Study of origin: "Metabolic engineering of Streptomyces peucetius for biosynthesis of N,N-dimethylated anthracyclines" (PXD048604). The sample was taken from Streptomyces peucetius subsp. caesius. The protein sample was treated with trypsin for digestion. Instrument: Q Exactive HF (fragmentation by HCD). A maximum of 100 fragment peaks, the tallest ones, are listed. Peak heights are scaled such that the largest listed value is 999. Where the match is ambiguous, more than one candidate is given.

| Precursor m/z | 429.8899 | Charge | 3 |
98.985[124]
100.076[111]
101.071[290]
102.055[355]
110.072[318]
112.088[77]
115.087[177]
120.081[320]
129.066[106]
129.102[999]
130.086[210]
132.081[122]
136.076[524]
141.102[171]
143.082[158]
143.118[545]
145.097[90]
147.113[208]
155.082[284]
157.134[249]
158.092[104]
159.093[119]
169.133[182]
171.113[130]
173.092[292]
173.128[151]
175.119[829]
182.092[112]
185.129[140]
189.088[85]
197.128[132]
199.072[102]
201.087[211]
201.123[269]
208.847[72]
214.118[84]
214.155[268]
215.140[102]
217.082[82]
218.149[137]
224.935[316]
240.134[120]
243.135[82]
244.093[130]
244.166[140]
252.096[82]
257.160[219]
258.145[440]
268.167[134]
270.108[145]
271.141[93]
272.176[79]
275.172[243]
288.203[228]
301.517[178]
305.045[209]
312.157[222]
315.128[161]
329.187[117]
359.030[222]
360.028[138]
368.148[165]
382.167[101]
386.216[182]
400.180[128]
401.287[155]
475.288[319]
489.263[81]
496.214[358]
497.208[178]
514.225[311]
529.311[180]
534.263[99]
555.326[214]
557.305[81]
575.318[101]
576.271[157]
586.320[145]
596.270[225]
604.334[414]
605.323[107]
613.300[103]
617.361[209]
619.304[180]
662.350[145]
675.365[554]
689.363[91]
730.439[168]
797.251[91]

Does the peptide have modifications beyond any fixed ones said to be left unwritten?
No modifications to list.

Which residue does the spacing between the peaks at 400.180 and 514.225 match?
That is a gap of 114.045, so it matches asparagine (N) (residue mass 114.043).

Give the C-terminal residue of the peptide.
Lysine, K.

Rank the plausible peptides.
QAAENVAESLQK
Confidence in the match: near certain

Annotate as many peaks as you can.
147.113: y1; 275.172: y2; 475.288: y4; 604.334: y5; 675.365: y6; 271.141: b3; 400.180: b4; 514.225: b5; 613.300: b6; 129.102: y1-18; 130.086: y1-17; 257.160: y2-18; 258.145: y2-17; 586.320: y5-18; 329.187: y6-18^2; 182.092: b2-18; 382.167: b4-18; 496.214: b5-18; 497.208: b5-17; 596.270: b6-17; 101.071: a1; 315.128: int AEN; 102.055: E immonium